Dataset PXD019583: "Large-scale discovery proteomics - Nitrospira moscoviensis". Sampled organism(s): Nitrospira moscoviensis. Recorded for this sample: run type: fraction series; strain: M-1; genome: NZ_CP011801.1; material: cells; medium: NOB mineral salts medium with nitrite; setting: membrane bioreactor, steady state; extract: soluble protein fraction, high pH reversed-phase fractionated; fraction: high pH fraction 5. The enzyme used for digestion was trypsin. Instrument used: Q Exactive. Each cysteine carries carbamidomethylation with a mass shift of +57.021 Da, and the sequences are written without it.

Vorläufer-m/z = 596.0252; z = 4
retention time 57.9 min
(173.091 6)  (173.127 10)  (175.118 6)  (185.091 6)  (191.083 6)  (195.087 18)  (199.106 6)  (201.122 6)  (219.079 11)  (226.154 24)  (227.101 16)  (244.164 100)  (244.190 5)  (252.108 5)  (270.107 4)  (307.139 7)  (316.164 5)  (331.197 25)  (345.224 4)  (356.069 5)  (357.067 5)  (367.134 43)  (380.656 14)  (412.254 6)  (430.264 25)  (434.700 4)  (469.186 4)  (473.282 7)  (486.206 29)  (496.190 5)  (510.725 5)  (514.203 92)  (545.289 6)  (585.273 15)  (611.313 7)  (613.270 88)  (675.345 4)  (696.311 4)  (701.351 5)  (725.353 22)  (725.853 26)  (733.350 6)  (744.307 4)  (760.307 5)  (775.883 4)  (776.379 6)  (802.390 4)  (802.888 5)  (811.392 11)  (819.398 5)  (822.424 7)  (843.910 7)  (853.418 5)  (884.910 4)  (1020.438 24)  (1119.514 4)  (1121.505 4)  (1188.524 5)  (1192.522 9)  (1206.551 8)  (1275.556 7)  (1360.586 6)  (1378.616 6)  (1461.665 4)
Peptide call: HGGDFVM(ox)ATPDRIEYMDVSPK (prob. 99%)
Modified residues: oxidation on M7
Elemental formula: C103H157N27O34S2
Calculated monoisotopic mass: 2380.0828 Da
Matched intensity: 76%
Cleavages seen: 12 of 20
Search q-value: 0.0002
Source protein: DNA-directed RNA polymerase subunit beta (rpoB, A0A0K2GAJ6)
Ions assigned: y2 (244.164) | b5 (514.203) | b6 (613.270) | b4 (367.134) | a5 (486.206) | y12^2 isotope (725.853) | y3 (331.197) | y4 (430.264) | y2-H2O (226.154) | y12^2 (725.353) | b2 (195.087) | a6 (585.273) | b7^2 (380.656) | y14^2 (811.392) | internal M(ox)A (219.079) | b6^2 (307.139) | internal PDRIE (611.313) | internal TP (199.106) | y4-H2O (412.254) | internal AT (173.091) | y13^2 isotope (776.379) | y5 (545.289) | internal SP (185.091) | internal M(ox)A-CO (191.083) | b7 (760.307) | b3 (252.108) | y14-NH3^2 (802.888) | b5-H2O (496.190) | y13^2 (775.883) | y15^2 (884.910) | b7-CH4SO (696.311) | y14-H2O^2 (802.390)